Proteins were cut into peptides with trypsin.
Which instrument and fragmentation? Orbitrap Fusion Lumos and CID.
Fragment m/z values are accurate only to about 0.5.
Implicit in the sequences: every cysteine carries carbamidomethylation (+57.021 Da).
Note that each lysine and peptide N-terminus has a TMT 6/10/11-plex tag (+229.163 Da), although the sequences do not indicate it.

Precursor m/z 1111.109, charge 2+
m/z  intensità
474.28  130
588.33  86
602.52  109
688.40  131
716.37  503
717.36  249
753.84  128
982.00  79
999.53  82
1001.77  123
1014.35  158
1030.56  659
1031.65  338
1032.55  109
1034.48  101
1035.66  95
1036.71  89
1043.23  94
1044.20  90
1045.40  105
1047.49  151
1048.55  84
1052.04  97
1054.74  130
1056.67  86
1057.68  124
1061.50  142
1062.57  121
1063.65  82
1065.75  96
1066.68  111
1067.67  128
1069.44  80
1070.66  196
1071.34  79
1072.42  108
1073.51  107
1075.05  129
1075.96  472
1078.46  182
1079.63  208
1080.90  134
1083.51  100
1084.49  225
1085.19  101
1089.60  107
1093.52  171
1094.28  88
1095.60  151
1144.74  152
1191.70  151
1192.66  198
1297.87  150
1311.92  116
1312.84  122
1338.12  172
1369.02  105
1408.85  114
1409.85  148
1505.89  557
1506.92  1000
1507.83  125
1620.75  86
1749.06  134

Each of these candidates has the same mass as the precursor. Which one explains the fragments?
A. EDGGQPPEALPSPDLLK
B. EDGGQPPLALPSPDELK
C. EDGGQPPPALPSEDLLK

EDGGQPPPALPSEDLLK, labeled C. The number of matched b and y ions is 9 for A, 9 for B and 11 for C.

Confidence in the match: very high
Explained peaks:
mz,ion
602.52,y(3)
1030.56,y(7)
1311.92,y(10)
1408.85,y(11)
1505.89,y(12)
474.28,b(2)
588.33,b(4)
716.37,b(5)
1078.46,b(9)
1191.70,b(10)
1061.50,b(9)-NH3
688.40,a(5)
1031.65,y(7) iso1
1062.57,b(9)-NH3 iso1